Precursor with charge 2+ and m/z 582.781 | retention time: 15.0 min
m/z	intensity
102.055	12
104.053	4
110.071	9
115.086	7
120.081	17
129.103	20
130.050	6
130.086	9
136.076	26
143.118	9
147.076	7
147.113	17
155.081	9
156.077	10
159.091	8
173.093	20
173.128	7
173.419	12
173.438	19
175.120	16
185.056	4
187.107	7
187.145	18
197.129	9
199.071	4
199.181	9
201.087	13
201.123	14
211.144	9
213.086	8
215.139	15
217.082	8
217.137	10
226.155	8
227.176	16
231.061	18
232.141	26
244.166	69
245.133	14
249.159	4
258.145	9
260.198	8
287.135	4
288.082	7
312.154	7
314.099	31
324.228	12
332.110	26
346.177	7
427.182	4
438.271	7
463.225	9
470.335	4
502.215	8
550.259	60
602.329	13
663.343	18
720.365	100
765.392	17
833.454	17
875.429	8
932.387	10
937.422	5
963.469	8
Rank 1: DDTLGISSSGGR
Estimated probability: 0.99
Modifications: none | Elemental formula: C45H77N15O21 | Bonds covered: 8 of 11 | Order not fixed by the main ion series: S8-G10
Peak annotations:
175.12,y1+
231.06,b2+
232.14,y2+
258.15,internal GIS
314.10,b3-H2O+
332.11,b3+
427.18,b4-H2O+
463.23,y5+
502.22,b5+
550.26,y6+
663.34,y7+
720.37,y8+
833.45,y9+

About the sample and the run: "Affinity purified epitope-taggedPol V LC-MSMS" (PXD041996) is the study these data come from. The sample is from Arabidopsis thaliana. Recorded for this sample: strain: T87 cell line; material: cultured cells; genotype: stably expressing 3xFLAG-10xHis-NRPE1 and GFP; extract: anti-FLAG affinity purified Pol V complex; medium: JPL3 medium. Protein cleavage by trypsin. Acquired on Q Exactive with HCD.